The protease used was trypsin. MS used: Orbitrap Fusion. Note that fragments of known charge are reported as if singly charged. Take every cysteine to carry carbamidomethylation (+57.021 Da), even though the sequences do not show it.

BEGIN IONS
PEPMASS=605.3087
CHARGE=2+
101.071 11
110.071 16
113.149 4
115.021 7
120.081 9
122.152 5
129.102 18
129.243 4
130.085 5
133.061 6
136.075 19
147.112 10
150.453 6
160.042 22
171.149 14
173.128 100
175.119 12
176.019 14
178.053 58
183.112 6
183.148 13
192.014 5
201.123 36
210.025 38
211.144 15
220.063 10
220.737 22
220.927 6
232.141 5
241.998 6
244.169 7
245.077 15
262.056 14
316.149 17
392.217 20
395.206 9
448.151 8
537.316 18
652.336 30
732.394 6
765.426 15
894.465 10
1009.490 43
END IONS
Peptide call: SLDEIDSFRK - confident
Intensity explained: 46%
Cleavages seen: 6 of 9
Neutral mass: 1208.603 Da
Order not fixed by the main ion series: S1-L2, S7-R9
Matched peaks: 147.112 y1, 537.316 y4, 652.336 y5, 765.426 y6, 894.465 y7, 1009.490 y8, 201.123 b2, 316.149 b3, 129.102 y1-H2O, 130.085 y1-NH3, 183.112 b2-H2O, 173.128 a2, 245.077 DE internal, 120.081 imm. F